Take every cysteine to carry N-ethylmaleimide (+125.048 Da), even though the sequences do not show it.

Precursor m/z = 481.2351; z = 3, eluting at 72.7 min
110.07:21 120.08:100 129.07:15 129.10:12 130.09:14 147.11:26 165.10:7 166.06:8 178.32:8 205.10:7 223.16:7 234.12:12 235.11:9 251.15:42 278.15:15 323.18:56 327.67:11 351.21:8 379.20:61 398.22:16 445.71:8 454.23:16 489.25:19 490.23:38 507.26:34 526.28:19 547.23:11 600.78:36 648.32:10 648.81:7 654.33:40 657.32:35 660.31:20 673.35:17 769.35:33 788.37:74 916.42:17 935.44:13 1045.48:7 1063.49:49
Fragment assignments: 147.11: y1 +K | 278.15: y2 +M | 507.26: y4 +QT | 654.33: y5 +F | 327.67: y5^2+ | 769.35: y6 +D | 916.42: y7 +F | 600.78: y9^2+ +HF | 657.32: y10^2+ +L | 129.07: b2 +GA | 526.28: b5 +LHF | 673.35: b6 +F | 788.37: b7 +D | 935.44: b8 +F | 1063.49: b9 +Q | 129.10: y1-18 | 130.09: y1-17 | 489.25: y4-18 | 490.23: y4-17 | 648.32: y10-18^2+ | 648.81: y10-17^2+ | 1045.48: b9-18 | 223.16: int(LH-28) | 251.15: int(LH) | 398.22: int(LHF) | 547.23: int(HFFD) | 110.07: immonium H | 120.08: immonium F
Call: GALHFFDFQTMK [99%]
Molecular formula: C68H96N16O17S
Error: -1.8 ppm
Bonds covered: 9 of 11
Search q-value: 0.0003

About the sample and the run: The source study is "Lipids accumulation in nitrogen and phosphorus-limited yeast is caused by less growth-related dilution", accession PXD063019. Species listed for the study: Yarrowia lipolytica and Rhodotorula toruloides. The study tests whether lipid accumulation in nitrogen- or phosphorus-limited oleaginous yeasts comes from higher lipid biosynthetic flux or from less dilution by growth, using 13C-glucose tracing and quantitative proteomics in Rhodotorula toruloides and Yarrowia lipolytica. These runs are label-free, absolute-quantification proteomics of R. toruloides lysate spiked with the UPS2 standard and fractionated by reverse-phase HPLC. Sample details: strain: IFO0880; material: cells; method: label-free data-dependent acquisition, Orbitrap Fusion Lumos. Proteins were proteolysed with trypsin. Ion dissociation was performed by HCD.